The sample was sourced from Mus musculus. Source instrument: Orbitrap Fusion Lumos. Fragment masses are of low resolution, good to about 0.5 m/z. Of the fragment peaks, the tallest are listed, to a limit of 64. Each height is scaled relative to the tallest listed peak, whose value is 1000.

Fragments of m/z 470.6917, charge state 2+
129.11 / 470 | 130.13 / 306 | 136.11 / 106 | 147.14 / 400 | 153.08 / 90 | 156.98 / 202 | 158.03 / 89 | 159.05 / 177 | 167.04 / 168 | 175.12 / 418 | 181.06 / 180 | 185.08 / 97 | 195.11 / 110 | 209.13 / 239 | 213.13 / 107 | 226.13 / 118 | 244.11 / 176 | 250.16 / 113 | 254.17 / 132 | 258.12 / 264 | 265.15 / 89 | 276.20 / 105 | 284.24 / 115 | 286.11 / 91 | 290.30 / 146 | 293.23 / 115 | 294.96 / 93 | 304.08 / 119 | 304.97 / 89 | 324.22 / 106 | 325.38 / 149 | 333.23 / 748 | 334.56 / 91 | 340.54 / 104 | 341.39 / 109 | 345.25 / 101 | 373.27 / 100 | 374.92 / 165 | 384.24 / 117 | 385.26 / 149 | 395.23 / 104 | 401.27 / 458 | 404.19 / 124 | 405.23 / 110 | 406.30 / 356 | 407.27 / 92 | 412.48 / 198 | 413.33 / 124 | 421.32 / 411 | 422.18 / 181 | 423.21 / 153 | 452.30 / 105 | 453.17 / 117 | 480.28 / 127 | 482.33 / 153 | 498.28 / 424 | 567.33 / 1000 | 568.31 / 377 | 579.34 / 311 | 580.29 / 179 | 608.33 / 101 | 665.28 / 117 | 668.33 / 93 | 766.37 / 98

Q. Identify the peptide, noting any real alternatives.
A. SSTPS(+79.97)PER
Posterior probability: 0.98
Could also be: none found

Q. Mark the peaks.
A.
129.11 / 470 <none> | 130.13 / 306 <none> | 136.11 / 106 <none> | 147.14 / 400 <a2> | 153.08 / 90 <none> | 156.98 / 202 <none> | 158.03 / 89 <none> | 159.05 / 177 <none> | 167.04 / 168 <none> | 175.12 / 418 <y1 or b2> | 181.06 / 180 <none> | 185.08 / 97 <none> | 195.11 / 110 <none> | 209.13 / 239 <none> | 213.13 / 107 <none> | 226.13 / 118 <none> | 244.11 / 176 <none> | 250.16 / 113 <none> | 254.17 / 132 <none> | 258.12 / 264 <b3-H2O> | 265.15 / 89 <none> | 276.20 / 105 <b3> | 284.24 / 115 <none> | 286.11 / 91 <none> | 290.30 / 146 <none> | 293.23 / 115 <none> | 294.96 / 93 <none> | 304.08 / 119 <y2> | 304.97 / 89 <none> | 324.22 / 106 <none> | 325.38 / 149 <none> | 333.23 / 748 <y5 2+> | 334.56 / 91 <none> | 340.54 / 104 <none> | 341.39 / 109 <none> | 345.25 / 101 <none> | 373.27 / 100 <b4> | 374.92 / 165 <none> | 384.24 / 117 <none> | 385.26 / 149 <none> | 395.23 / 104 <none> | 401.27 / 458 <y3> | 404.19 / 124 <none> | 405.23 / 110 <none> | 406.30 / 356 <none> | 407.27 / 92 <none> | 412.48 / 198 <none> | 413.33 / 124 <none> | 421.32 / 411 <precursor-H3PO4 2+> | 422.18 / 181 <none> | 423.21 / 153 <none> | 452.30 / 105 <none> | 453.17 / 117 <none> | 480.28 / 127 <none> | 482.33 / 153 <none> | 498.28 / 424 <none> | 567.33 / 1000 <y5-H3PO4> | 568.31 / 377 <none> | 579.34 / 311 <none> | 580.29 / 179 <none> | 608.33 / 101 <none> | 665.28 / 117 <y5> | 668.33 / 93 <b7-H3PO4 or y6-H3PO4> | 766.37 / 98 <y6 or b7>

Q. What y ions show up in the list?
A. y2, y3 and y5.

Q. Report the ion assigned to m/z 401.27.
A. mz=401.27; ion=y3; description=the last 3 residues (PER), charge 1+

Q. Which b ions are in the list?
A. b3 and b4.

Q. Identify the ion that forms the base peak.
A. m/z 567.33 is assigned as y5-H3PO4, that is, the last 5 residues (PSPER), charge 1+ after loss of phosphoric acid.